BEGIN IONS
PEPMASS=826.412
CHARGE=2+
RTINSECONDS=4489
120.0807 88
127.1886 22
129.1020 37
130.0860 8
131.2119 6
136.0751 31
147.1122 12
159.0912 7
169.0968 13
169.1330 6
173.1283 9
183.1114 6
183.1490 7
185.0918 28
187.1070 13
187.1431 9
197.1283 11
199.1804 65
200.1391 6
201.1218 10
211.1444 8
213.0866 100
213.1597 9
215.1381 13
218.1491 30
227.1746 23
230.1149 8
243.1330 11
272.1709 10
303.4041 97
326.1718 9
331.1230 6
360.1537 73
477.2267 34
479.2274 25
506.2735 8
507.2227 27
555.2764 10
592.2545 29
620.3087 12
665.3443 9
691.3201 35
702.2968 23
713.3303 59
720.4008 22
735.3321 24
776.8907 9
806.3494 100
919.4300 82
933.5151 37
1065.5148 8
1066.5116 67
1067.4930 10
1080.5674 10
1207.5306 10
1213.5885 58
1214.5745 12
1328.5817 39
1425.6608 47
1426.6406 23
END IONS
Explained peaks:
  120.0807 imm F
  129.1020 y1-H2O
  130.0860 y1-NH3
  147.1122 y1
  183.1490 LP-CO internal
  185.0918 PD-CO internal
  199.1804 a2
  200.1391 y2-H2O
  201.1218 y2-NH3
  211.1444 LP internal
  213.0866 PD internal
  218.1491 y2
  227.1746 b2
  326.1718 LPD internal
  331.1230 GSDA internal
  360.1537 PDF internal
  477.2267 y5
  507.2227 PDFF internal
  592.2545 y6
  620.3087 PDFFL internal
  691.3201 y7
  713.3303 y13++
  735.3321 PDFFLD internal
  806.3494 y8
  919.4300 y9
  1066.5116 y10
  1213.5885 y11
  1328.5817 y12
  1425.6608 y13
Sequence: LLPDFFLDVDGSDAK, near certain
Calculated mass: 1650.8141 Da
Order not shown by the fragments: G11-D13

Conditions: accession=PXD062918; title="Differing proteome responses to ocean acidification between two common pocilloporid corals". Sample: Stylophora pistillata. The study asks how two pocilloporid corals, Stylophora pistillata and Pocillopora damicornis, adjust their proteomes to ocean acidification. Colonies were kept for about two months in seawater at control (~480 ppm), moderate (~940 ppm) or high (~2800 ppm) pCO2, and whole-body tissue was analysed by label-free quantitative proteomics with three or more replicates per species and treatment. Tissue lysed in 5% SDS buffer with grinding and sonication, reduced (DTT), alkylated (IAA), ethanol-precipitated, digested with trypsin, C18 SPE desalted; label-free LC-MS/MS on Q Exactive HF (P. damicornis) and Orbitrap Fusion Lumos. Experimental condition: material: whole body tissue; treatment: seawater pCO2 ~480 ppm (control); time: 62 days; medium: seawater at 28 C; method: Q Exactive HF, label-free. The enzyme used for digestion was trypsin. Fragmentation type: HCD.